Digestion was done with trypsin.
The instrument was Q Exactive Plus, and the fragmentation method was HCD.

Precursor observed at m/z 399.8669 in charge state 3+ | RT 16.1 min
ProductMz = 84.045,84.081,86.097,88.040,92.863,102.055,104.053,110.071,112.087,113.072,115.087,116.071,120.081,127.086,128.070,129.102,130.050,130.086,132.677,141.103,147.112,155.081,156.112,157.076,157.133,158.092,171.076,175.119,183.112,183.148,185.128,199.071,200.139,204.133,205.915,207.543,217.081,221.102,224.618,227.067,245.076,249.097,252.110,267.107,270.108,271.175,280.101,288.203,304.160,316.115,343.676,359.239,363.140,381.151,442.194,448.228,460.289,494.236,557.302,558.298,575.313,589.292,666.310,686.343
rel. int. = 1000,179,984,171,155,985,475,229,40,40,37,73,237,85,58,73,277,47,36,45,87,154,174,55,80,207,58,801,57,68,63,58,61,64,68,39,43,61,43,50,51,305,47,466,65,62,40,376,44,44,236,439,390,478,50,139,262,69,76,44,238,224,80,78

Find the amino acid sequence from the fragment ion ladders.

Precursor m/z = 399.8669, charge = 3+, neutral mass = 1196.579 Da.

y ladder (C-terminus first), start = water + proton (19.018):
y1 175.119: +156.101 = R
y2 288.203: +113.084 = L/I
y3 359.239: +71.036 = A
y4 460.289: +101.050 = T
y5 575.313: +115.024 = D
The last y ion falls 622.27 short of MH+, which corresponds to a stretch of undetermined residues

Starting from a proton (1.007), the b series reads from the N-terminus:
b2 267.107: +266.100 = a gap that fits E + H (order open)
b3 381.151: +114.044 = N
b4 494.236: +113.085 = L/I

The complement of y 575.313 lies 129.04 from b 494.236: E

Together the steps give (266.100 Da)NLEDTALR, with each open stretch written as its mass. L stands for leucine or isoleucine, which have the same mass.

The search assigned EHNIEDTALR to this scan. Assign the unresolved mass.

- EH: calculated 266.102, observed 266.100
The peptide's calculated mass is 1196.579 Da.

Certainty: firm
Fragment assignments: y1+ (175.119); y2+ (288.203); y3+ (359.239); y4+ (460.289); y5+ (575.313); b2+ (267.107); b3+ (381.151); b4+ (494.236); y1-NH3+ (158.092); y2-NH3+ (271.175); y5-H2O+ (557.302); y6-H2O+ (686.343); y6-H2O++ (343.676); b2-H2O+ (249.097); b3-H2O+ (363.140); a1+ (102.055); AL-CO internal (157.133); AL internal (185.128); DT-H2O internal (199.071); DT internal (217.081); ED-H2O internal (227.067); ED internal (245.076); HN internal (252.110); Imm-E-H2O (84.045); Imm-L/I (86.097); Imm-D (88.040); Imm-H (110.071); Imm-R-NH3 (112.087)